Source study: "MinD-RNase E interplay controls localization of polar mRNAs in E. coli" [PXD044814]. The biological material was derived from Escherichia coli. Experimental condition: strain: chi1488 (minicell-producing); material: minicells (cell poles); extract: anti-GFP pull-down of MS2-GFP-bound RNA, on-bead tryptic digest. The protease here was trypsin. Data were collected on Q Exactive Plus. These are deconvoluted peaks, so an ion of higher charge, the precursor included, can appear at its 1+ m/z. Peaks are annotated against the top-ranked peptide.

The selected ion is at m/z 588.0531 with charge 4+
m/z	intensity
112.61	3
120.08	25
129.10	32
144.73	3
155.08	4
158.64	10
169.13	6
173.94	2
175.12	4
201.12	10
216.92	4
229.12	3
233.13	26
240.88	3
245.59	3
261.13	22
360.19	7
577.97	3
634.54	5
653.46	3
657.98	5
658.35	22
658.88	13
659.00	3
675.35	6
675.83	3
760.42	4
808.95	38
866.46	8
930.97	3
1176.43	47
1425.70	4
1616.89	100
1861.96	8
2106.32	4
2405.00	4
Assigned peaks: y1 +R 175.12, y13^2 760.42, y14 +P 1616.89, y14^2 808.95, y15^2 +D 866.46, y15^3 577.97, b2 +M(ox)L 261.13, b3 +V 360.19, a2 233.13, int. PG 155.08, int. VE-28 201.12, int. VE 229.12, immonium F 120.08
Peptide call: M(ox)LVEEDPGFFEKLAQAQKPR (good)
Mods: oxidation on M1
Molecular formula: C105H165N27O32S
Theoretical neutral mass: 2348.1835 Da
Intensity explained: 57%
Cleavages seen: 6 of 19
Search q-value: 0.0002
Taxon: Escherichia coli
Precursor neutral mass: 2348.183 Da
Order not shown by the fragments: M1-L2, G8-P19